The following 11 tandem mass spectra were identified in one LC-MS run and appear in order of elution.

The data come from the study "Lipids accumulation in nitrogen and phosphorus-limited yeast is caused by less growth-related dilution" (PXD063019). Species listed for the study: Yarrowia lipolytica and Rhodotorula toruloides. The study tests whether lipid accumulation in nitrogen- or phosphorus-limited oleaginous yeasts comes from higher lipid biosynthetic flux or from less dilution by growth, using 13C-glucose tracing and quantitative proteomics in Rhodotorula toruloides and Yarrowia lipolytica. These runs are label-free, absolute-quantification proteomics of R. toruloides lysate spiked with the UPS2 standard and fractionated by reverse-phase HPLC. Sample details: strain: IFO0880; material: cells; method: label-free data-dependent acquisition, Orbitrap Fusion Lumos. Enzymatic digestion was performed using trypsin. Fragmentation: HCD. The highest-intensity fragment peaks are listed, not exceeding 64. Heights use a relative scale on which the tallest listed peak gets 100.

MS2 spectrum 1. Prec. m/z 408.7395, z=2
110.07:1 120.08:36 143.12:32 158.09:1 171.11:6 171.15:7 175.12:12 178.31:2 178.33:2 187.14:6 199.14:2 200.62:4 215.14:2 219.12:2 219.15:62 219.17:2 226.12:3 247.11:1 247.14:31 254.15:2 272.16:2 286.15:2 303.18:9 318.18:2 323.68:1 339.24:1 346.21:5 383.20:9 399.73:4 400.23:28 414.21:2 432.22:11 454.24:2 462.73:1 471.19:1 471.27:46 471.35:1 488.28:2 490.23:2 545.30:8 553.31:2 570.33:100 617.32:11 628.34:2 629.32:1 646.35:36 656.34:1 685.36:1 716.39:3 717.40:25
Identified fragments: 175.12 (y1+); 303.18 (y2+); 400.23 (y3+); 471.27 (y4+); 570.33 (y5+); 717.40 (y6+); 247.14 (b2+); 346.21 (b3+); 158.09 (y1-NH3+); 286.15 (y2-NH3+); 383.20 (y3-NH3+); 454.24 (y4-NH3+); 553.31 (y5-NH3+); 219.15 (a2+); 143.12 (internal-VA-CO); 171.11 (internal-VA); 226.12 (internal-PQ); 318.18 (internal-FVA); 120.08 (F immonium)
Likeliest peptide: VFVAPQR
Probability correct: 0.99

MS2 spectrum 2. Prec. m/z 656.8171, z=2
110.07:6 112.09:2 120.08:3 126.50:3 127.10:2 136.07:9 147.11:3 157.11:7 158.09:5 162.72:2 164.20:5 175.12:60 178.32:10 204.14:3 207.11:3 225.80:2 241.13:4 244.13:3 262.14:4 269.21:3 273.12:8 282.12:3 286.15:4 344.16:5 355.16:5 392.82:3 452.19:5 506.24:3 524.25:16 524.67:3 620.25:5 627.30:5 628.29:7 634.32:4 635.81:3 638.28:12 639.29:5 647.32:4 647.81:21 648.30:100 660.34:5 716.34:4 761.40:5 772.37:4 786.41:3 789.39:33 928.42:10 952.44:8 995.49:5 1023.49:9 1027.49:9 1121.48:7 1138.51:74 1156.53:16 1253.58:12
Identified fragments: 175.12 (y1+); 524.25 (y4+); 928.42 (y8+); 1027.49 (y9+); 1156.53 (y10+); 286.15 (b2+); 660.34 (b6+); 789.39 (b7+); 952.44 (b8+); 1023.49 (b9+); 1138.51 (b10+); 157.11 (y1-H2O+); 158.09 (y1-NH3+); 273.12 (y2-NH3+); 344.16 (y3-NH3+); 506.24 (y4-H2O+); 772.37 (b7-NH3+); 1121.48 (b10-NH3+); 761.40 (a7+); 995.49 (a9+); 647.81 (p-H2O++); 648.30 (p-NH3++); 112.09 (R-NH3 immonium); 120.08 (F immonium); 136.07 (Y immonium)
Likeliest peptide: REVGAFEYADR
Probability correct: 0.99

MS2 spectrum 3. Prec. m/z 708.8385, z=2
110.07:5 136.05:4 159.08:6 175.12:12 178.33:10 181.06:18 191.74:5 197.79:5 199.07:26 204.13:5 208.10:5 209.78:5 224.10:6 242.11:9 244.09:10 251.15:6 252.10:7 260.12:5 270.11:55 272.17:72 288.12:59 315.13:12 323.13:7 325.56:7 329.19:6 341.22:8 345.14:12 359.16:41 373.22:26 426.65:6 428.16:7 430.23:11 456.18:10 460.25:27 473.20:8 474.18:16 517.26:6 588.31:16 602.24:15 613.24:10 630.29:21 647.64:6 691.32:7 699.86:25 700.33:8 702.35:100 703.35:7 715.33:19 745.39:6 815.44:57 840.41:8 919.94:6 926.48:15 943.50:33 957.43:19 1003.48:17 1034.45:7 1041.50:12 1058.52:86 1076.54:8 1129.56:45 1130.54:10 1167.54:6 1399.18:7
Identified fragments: 175.12 (y1+); 272.17 (y2+); 373.22 (y3+); 460.25 (y4+); 588.31 (y5+); 702.35 (y6+); 815.44 (y7+); 943.50 (y8+); 1058.52 (y9+); 1129.56 (y10+); 288.12 (b3+); 359.16 (b4+); 474.18 (b5+); 602.24 (b6+); 715.33 (b7+); 957.43 (b9+); 1041.50 (y9-NH3+); 199.07 (b2-H2O+); 270.11 (b3-H2O+); 260.12 (a3+); 700.33 (p-NH3++); 159.08 (internal-SA); 244.09 (internal-DQ); 315.13 (internal-ADQ); 345.14 (internal-SAAD)
Likeliest peptide: (ac)-SSAADQINQSTPR
Probability correct: 0.99

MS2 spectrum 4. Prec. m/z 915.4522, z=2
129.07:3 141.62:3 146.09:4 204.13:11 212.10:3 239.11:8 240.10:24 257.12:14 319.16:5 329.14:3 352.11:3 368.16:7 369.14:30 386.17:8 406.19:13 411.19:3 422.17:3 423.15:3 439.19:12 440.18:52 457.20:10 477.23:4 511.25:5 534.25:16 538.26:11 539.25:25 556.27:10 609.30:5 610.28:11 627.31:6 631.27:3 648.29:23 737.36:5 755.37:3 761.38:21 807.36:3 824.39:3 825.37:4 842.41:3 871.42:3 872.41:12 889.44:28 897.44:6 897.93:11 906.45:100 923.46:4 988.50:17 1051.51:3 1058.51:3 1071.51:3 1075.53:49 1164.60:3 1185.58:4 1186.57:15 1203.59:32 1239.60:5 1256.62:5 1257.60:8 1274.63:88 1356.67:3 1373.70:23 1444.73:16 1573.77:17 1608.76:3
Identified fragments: 204.13 (y2+); 319.16 (y3+); 406.19 (y4+); 477.23 (y5+); 534.25 (y6+); 648.29 (y7+); 761.38 (y8+); 889.44 (y9+); 988.50 (y10+); 1075.53 (y11+); 1203.59 (y12+); 1274.63 (y13+); 1373.70 (y14+); 1444.73 (y15+); 1573.77 (y16+); 257.12 (b2+); 386.17 (b3+); 457.20 (b4+); 556.27 (b5+); 627.31 (b6+); 755.37 (b7+); 631.27 (y7-NH3+); 871.42 (y9-H2O+); 872.41 (y9-NH3+); 1058.51 (y11-NH3+); 1185.58 (y12-H2O+); 1186.57 (y12-NH3+); 1256.62 (y13-H2O+); 1257.60 (y13-NH3+); 1356.67 (y14-NH3+); 239.11 (b2-H2O+); 240.10 (b2-NH3+); 368.16 (b3-H2O+); 369.14 (b3-NH3+); 439.19 (b4-H2O+); 440.18 (b4-NH3+); 539.25 (b5-NH3+); 609.30 (b6-H2O+); 610.28 (b6-NH3+); 737.36 (b7-H2O+); 824.39 (b8-H2O+); 825.37 (b8-NH3+); 923.46 (b9-H2O+); 1051.51 (b10-H2O+); 1164.60 (b11-H2O+); 1608.76 (b16-H2O+); 906.45 (p-H2O++); 129.07 (internal-GA); 329.14 (internal-QEA)
Likeliest peptide: QQEAVAQSVQLNGASDGK
Probability correct: 0.99

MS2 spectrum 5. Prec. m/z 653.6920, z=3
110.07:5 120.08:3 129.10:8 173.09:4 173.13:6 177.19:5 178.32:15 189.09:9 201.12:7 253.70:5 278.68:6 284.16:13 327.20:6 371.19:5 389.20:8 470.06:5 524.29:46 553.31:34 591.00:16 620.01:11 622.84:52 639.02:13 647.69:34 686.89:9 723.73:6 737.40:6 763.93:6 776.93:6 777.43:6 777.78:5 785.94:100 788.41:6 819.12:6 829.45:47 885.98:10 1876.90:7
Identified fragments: 622.84 (y11++); 686.89 (y12++); 737.40 (y13++); 785.94 (y14++); 829.45 (y15++); 553.31 (y15+++); 885.98 (y16++); 591.00 (y16+++); 620.01 (y17+++); 189.09 (b2+); 389.20 (b4+); 776.93 (y14-H2O++); 777.43 (y14-NH3++); 284.16 (b3-H2O+); 371.19 (b4-H2O+); 647.69 (p-H2O+++); 173.09 (internal-AT); 173.13 (internal-SL-CO); 201.12 (internal-SL); 327.20 (internal-PTK); 120.08 (F immonium)
Likeliest peptide: TSLSPTKPTTFATPRPTR
Probability correct: 0.90

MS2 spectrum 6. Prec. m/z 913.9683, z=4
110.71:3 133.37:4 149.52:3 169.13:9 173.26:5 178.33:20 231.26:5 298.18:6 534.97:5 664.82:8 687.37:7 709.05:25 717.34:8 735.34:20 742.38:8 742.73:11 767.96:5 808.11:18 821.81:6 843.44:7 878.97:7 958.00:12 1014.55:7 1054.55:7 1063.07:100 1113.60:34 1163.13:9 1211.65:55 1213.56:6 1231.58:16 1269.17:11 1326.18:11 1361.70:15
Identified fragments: 742.38 (y7+); 843.44 (y15++); 878.97 (y16++); 958.00 (y18++); 1014.55 (y19++); 1063.07 (y20++); 709.05 (y20+++); 1113.60 (y21++); 742.73 (y21+++); 1163.13 (y22++); 1211.65 (y23++); 808.11 (y23+++); 1269.17 (y24++); 1326.18 (y25++); 1361.70 (y26++); 735.34 (b7+); 1231.58 (b12+); 664.82 (b13++); 1054.55 (y20-NH3++); 717.34 (b7-H2O+); 1213.56 (b12-H2O+); 298.18 (internal-PVT)
Likeliest peptide: HPDAVSQPVANDPVTPLSAATPRPQQVHPSAPSQR
Probability correct: 0.90

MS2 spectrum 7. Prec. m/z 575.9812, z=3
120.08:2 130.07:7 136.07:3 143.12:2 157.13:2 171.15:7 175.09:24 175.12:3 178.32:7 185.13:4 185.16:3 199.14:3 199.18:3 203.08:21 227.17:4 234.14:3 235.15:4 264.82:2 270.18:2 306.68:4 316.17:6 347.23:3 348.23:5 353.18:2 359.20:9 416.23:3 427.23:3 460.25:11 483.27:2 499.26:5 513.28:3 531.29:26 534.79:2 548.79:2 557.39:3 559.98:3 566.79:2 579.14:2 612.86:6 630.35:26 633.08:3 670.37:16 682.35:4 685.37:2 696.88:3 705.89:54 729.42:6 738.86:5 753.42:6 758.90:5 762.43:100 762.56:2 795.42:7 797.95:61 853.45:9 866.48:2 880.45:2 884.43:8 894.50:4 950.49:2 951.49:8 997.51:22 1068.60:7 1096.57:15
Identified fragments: 175.12 (y1+); 359.20 (y3+); 460.25 (y4+); 531.29 (y5+); 630.35 (y6+); 729.42 (y7+); 1068.60 (y10+); 612.86 (y11++); 670.37 (y12++); 705.89 (y13++); 762.43 (y14++); 797.95 (y15++); 203.08 (b2+); 316.17 (b3+); 884.43 (b8+); 997.51 (b9+); 499.26 (b9++); 1096.57 (b10+); 548.79 (b10++); 513.28 (y5-H2O+); 306.68 (y6-H2O++); 696.88 (y13-H2O++); 753.42 (y14-H2O++); 175.09 (a2+); 157.13 (internal-AL-CO); 171.15 (internal-VV-CO); 185.13 (internal-AL); 199.14 (internal-VV); 270.18 (internal-VVA)
Likeliest peptide: MALADRPEIVVATPSR
Probability correct: 0.99

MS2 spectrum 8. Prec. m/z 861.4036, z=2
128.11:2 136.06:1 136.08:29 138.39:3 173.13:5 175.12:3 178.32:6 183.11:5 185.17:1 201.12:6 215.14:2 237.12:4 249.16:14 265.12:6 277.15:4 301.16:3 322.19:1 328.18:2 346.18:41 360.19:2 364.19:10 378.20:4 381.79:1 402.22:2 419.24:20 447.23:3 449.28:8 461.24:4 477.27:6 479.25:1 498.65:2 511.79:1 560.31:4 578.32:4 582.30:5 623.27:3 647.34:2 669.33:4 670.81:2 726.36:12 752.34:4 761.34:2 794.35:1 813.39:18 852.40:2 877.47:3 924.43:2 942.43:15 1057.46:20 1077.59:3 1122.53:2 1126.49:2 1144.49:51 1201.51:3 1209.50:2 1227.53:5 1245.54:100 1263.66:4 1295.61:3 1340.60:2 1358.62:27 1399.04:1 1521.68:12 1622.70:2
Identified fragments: 175.12 (y1+); 322.19 (y2+); 419.24 (y3+); 582.30 (y4+); 669.33 (y5+); 726.36 (y6+); 813.39 (y7+); 942.43 (y8+); 1057.46 (y9+); 1144.49 (y10+); 1245.54 (y11+); 623.27 (y11++); 1358.62 (y12+); 1521.68 (y13+); 201.12 (b2+); 364.19 (b3+); 477.27 (b4+); 578.32 (b5+); 402.22 (y3-NH3+); 1227.53 (y11-H2O+); 1340.60 (y12-H2O+); 670.81 (y12-H2O++); 752.34 (y13-H2O++); 183.11 (b2-H2O+); 346.18 (b3-H2O+); 560.31 (b5-H2O+); 647.34 (b6-H2O+); 173.13 (a2+); 449.28 (a4+); 852.40 (p-H2O++); 215.14 (internal-IT); 237.12 (internal-TY-CO); 249.16 (internal-YI-CO); 265.12 (internal-TY); 277.15 (internal-YI); 360.19 (internal-TYI-H2O); 378.20 (internal-TYI); 479.25 (internal-TYIT); 136.08 (Y immonium)
Likeliest peptide: VTYITSDESGSYPFR
Probability correct: 0.99

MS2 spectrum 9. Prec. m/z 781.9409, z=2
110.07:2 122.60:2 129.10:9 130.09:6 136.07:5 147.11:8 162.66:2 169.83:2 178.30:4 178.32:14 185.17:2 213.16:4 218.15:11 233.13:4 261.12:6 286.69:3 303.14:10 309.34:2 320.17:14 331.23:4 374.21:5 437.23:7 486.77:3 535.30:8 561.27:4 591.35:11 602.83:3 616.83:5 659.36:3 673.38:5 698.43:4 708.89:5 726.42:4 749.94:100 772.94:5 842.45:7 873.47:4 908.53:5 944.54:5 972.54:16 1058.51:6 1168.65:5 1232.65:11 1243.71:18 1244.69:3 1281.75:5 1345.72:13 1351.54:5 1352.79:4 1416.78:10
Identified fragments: 147.11 (y1+); 218.15 (y2+); 331.23 (y3+); 591.35 (y5+); 1243.71 (y11+); 320.17 (b2+); 726.42 (b6+); 873.47 (b7+); 437.23 (b7++); 972.54 (b8+); 486.77 (b8++); 535.30 (b9++); 1232.65 (b10+); 616.83 (b10++); 1345.72 (b11+); 673.38 (b11++); 1416.78 (b12+); 708.89 (b12++); 129.10 (y1-H2O+); 130.09 (y1-NH3+); 303.14 (b2-NH3+); 908.53 (b8-CH4SO+); 1168.65 (b10-CH4SO+); 698.43 (a6+); 944.54 (a8+); 749.94 (p-CH4SO++); 772.94 (p-H2O++); 185.17 (internal-VI-CO); 213.16 (internal-VI); 233.13 (internal-PY-CO); 261.12 (internal-PY); 374.21 (internal-PYL); 136.07 (Y immonium)
Likeliest peptide: YRPPVIM(ox)VPYLAK
Probability correct: 0.99

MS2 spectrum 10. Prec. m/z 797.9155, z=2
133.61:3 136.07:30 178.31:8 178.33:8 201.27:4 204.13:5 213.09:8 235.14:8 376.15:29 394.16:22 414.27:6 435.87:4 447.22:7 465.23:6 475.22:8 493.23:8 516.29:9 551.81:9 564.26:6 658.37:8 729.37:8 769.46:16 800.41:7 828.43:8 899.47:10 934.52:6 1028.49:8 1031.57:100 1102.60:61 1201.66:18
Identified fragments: 204.13 (y2+); 658.37 (y6+); 934.52 (y8+); 1031.57 (y9+); 516.29 (y9++); 1102.60 (y10+); 551.81 (y10++); 1201.66 (y11+); 394.16 (b3+); 493.23 (b4+); 213.09 (b2-H2O+); 376.15 (b3-H2O+); 475.22 (b4-H2O+); 465.23 (a4+); 136.07 (Y immonium)
Likeliest peptide: ETYVAPYLAHFVGK
Probability correct: 0.90

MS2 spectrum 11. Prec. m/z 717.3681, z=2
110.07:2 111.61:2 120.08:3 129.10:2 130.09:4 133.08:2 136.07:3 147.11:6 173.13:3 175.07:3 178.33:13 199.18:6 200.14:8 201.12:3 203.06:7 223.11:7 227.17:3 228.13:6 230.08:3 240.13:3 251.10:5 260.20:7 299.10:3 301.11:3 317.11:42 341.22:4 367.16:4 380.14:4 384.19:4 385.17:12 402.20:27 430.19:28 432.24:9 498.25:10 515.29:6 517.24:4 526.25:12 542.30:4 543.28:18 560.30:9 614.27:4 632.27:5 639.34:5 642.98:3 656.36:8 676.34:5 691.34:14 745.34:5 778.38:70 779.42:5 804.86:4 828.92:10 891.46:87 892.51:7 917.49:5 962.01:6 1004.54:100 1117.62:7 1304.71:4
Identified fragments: 147.11 (y1+); 260.20 (y2+); 432.24 (y4+); 560.30 (y5+); 691.34 (y6+); 778.38 (y7+); 891.46 (y8+); 1004.54 (y9+); 1117.62 (y10+); 203.06 (b2+); 317.11 (b3+); 430.19 (b4+); 543.28 (b5+); 656.36 (b6+); 129.10 (y1-H2O+); 130.09 (y1-NH3+); 299.10 (b3-H2O+); 526.25 (b5-NH3+); 639.34 (b6-NH3+); 175.07 (a2+); 402.20 (a4+); 515.29 (a5+); 173.13 (internal-LS-CO); 199.18 (internal-IL-CO); 200.14 (internal-NI-CO); 201.12 (internal-LS); 227.17 (internal-IL); 228.13 (internal-NI); 230.08 (internal-DN); 301.11 (internal-QGD); 341.22 (internal-NIL)
Likeliest peptide: SDNILLSMQGDIK
Probability correct: 0.99